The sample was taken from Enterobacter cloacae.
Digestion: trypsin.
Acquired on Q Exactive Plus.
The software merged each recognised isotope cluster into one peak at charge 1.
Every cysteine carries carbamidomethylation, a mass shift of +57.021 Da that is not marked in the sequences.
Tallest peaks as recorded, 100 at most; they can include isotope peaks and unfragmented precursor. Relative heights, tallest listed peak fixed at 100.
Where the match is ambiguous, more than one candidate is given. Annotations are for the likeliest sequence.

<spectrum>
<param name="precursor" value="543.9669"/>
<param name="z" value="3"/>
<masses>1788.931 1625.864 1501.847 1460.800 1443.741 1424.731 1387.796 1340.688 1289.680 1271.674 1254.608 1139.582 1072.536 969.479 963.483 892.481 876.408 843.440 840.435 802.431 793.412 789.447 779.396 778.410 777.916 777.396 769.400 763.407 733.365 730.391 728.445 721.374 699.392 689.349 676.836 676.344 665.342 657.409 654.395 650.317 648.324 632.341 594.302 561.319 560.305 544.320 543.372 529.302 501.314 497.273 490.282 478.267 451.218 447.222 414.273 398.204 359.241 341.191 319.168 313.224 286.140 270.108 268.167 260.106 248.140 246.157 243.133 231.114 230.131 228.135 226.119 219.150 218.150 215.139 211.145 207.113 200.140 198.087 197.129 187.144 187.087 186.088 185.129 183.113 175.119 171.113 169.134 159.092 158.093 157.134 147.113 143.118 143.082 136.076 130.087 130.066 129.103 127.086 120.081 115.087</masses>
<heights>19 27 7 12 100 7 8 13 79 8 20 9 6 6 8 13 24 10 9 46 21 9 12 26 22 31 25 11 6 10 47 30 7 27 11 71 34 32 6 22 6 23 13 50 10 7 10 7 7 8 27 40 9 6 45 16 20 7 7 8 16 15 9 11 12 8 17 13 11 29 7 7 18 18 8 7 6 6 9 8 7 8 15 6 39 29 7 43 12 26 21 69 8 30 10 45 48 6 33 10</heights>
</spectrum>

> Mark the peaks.
- 1289.680: y12
- 143.118: a2
- 129.103: y1-H2O
- 414.273: y4
- 136.076: imm Y
- 171.113: b2
- 228.135: b3
- 793.412: y7
- 147.113: y1
- 218.150: y2
- 398.204: internal PGDK
- 270.108: internal PGD
- 892.481: y8
- 130.087: y1-NH3
- 730.391: y14^2+
- 268.167: internal GLP
- 497.273: internal PGDKV
- 1271.674: y12-H2O
- 529.302: y5
- 200.140: a3

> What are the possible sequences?
1. AVGLPGDKVTYDPVAK 0.99

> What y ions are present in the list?
y1, y2, y4, y5, y7, y8, y12 and y14.

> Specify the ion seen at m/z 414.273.
That peak, m/z 414.273, is y4: the last 4 residues (PVAK), charge 1+.

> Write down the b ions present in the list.
b2 and b3.

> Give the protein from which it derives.
Signal peptidase I (lepB, A0AA42QZ87), residues 148 to 163; number of other genes with the same peptide: 6.